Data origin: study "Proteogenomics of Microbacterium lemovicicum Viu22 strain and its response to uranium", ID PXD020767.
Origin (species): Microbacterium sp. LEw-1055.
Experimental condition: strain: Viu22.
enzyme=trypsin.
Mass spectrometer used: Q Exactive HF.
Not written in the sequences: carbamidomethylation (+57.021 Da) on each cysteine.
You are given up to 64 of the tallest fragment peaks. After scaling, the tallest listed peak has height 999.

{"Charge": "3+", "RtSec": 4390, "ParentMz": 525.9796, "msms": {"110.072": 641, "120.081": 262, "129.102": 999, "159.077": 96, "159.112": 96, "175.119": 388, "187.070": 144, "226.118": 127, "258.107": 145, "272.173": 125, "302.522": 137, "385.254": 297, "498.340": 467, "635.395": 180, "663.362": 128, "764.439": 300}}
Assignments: immonium H 110.072 | y4 498.340 | y1 175.119 | y6 764.439 | y3 385.254 | y5 635.395 | y2 272.173 | a2 159.112
Putative peptide: VSDKLGVIEHLLPR (90%)
Molecular formula: C71H122N20O20
Precursor error: +1.6 ppm
Share of listed intensity explained: 55%
Backbone bonds with an ion: 6 of 13
From protein: Phosphoglycerate kinase (pgk, A0A2T7WLM4)
Residues: 203-216
Observed mass: 1574.917 Da
Stretches of unproven order: V1-I8